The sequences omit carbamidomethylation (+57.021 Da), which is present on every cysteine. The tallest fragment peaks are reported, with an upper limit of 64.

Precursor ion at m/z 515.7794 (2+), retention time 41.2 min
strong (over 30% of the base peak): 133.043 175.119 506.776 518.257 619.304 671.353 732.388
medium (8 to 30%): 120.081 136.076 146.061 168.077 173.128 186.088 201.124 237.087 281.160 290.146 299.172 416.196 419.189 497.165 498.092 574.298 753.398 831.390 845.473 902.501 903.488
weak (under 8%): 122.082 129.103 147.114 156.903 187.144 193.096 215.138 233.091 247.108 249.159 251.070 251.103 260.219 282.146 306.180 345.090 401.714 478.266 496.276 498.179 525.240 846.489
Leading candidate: QGLLTVEDR (prob. 99%)
Chemical formula: C43H75N13O16
Calculated monoisotopic mass: 1029.5455 Da
Bonds covered: 8 of 8
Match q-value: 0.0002
Organism: Aspergillus oryzae
Peak identities:
m/z 168.077: b2-H2O+
m/z 173.128: int. TV-CO
m/z 175.119: y1+
m/z 186.088: b2+
m/z 187.144: int. LT-CO
m/z 201.124: int. TV
m/z 215.138: int. LT
m/z 281.160: b3-H2O+
m/z 282.146: b3-NH3+
m/z 290.146: y2+
m/z 299.172: b3+
m/z 419.189: y3+
m/z 496.276: b5-NH3+
m/z 506.776: parent-H2O++
m/z 518.257: y4+
m/z 619.304: y5+
m/z 732.388: y6+
m/z 845.473: y7+
m/z 902.501: y8+

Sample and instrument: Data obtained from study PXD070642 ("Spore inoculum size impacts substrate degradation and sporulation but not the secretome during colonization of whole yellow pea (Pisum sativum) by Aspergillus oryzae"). Species listed for the study: Lathyrus oleraceus and Aspergillus oryzae RIB40. Experimental condition: material: aqueous extract of colonized pea; time: 7 days; medium: whole yellow pea (solid-state fermentation). Protease: trypsin. The instrument in this experiment was Orbitrap Exploris 480.